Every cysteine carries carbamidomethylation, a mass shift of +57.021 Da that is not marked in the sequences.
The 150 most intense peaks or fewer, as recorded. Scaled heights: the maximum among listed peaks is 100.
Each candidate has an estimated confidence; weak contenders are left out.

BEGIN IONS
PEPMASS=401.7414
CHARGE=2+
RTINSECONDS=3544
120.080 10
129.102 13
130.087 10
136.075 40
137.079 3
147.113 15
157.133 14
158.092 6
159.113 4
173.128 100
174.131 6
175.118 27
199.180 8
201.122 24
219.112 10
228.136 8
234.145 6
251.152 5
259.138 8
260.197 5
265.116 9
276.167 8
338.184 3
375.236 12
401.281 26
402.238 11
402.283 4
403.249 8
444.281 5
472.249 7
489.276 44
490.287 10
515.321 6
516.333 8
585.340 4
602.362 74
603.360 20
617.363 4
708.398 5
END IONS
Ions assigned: y1-NH3 (158.09), a2 (173.13), a2 iso1 (174.13), y1 (175.12), b2 (201.12), LN internal (228.14), y2-NH3 (259.14), y2 (276.17), y3 (375.24), y4-NH3 (472.25), y4 (489.28), y5-NH3 (585.34), y5 (602.36), y5 iso1 (603.36)
Ranking:
1. SLLNVTR: 99%
Chemical formula: C34H63N11O11; Precursor mass error: -3.2 ppm; Bond coverage: 5 of 6; Observed mass: 801.468 Da

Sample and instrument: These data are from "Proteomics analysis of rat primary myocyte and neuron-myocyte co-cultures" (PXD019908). Taxonomy: Rattus norvegicus. The study asks how sympathetic neurons affect cardiomyocyte network dynamics and conduction, using neonatal rat cardiomyocyte monocultures and sympathetic stellate neuron–cardiomyocyte co-cultures. Label-free proteomics compared co-cultures with myocyte monocultures. Only the co-culture runs are in this set. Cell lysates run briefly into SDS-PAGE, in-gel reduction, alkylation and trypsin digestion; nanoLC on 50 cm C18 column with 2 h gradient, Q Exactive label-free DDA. The protein sample was treated with trypsin for digestion. Mass spectrometer used: Q Exactive.